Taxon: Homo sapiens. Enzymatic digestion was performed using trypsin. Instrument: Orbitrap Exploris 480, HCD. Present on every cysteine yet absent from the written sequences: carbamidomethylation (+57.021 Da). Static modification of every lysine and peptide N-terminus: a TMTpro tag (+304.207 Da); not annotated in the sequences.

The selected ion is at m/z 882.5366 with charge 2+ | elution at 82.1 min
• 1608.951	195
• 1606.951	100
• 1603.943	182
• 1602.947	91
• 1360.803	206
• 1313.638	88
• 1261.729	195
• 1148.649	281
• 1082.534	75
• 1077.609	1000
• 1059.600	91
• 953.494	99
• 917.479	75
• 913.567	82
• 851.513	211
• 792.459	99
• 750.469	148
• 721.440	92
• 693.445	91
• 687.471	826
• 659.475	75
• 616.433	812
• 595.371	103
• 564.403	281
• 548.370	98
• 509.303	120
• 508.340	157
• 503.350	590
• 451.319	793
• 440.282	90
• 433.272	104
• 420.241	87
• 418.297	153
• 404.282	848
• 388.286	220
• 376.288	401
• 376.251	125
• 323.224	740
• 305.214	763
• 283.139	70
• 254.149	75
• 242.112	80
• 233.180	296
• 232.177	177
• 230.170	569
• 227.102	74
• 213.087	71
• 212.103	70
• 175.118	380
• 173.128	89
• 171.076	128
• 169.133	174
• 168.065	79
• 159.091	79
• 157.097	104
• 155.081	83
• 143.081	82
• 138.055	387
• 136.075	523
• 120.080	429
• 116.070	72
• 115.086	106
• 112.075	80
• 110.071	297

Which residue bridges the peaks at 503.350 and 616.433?
Measured gap 113.083 versus residue mass 113.084: a match to leucine or isoleucine (L/I).

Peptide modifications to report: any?
No, nothing to report.

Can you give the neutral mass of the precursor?
(m/z − 1.00728) × 2 = 1763.059 Da.

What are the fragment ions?
int(PE) 227.102 | tag ion 305.214 | a1 376.288 | b1 404.282 | y1 451.319 | b2 503.350 | y2 564.403 | b3 616.433 | a4 659.475 | b4 687.471 | y3 693.445 | y4 750.469 | y5 851.513 | b6 913.567 | y7-H2O 1059.600 | y7 1077.609 | y8 1148.649 | y9 1261.729 | y10 1360.803

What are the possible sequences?
VVLAPETGELK
Est. probability: 99%
Runners-up: nothing close

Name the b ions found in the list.
b1, b2, b3, b4 and b6.

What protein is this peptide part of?
Sterol 26-hydroxylase, mitochondrial (CYP27A1, Q02318), residues 499 to 509.

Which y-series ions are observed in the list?
y1, y2, y3, y4, y5, y7, y8, y9 and y10.

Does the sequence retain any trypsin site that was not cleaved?
No missed cleavages.